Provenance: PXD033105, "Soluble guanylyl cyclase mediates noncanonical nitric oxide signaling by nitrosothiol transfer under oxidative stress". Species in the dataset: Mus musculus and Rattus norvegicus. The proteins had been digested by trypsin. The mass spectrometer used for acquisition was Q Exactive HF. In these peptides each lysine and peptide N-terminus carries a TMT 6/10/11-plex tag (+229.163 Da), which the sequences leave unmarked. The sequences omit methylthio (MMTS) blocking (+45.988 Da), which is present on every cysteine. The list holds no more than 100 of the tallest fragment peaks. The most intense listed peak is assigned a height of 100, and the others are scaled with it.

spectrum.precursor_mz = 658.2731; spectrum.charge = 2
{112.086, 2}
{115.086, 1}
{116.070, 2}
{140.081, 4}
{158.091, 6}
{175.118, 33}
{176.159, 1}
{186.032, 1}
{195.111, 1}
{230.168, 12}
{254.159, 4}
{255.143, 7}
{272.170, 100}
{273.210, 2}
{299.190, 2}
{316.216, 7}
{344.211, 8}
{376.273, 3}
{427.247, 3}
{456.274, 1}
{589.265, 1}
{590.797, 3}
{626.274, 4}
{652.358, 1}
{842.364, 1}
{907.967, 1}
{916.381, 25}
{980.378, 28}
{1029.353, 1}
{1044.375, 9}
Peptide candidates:
#1 NM[Oxidation]M[Oxidation]AACDPR	very likely, 90%
Elemental formula: C47[13C]4H87N14[15N]O17S4
Matched peaks: 272.17 is y(2) | 175.12 is y(1) | 980.38 is b(7)-CH4SO | 230.17 is tag ion | 1044.38 is b(7) | 344.21 is b(1) | 316.22 is a(1) | 255.14 is y(2)-NH3 | 158.09 is y(1)-NH3 | 626.27 is precursor-CH4SO++ | 254.16 is y(2)-H2O | 427.25 is b(2)-CH4SO | 112.09 is imm R-NH3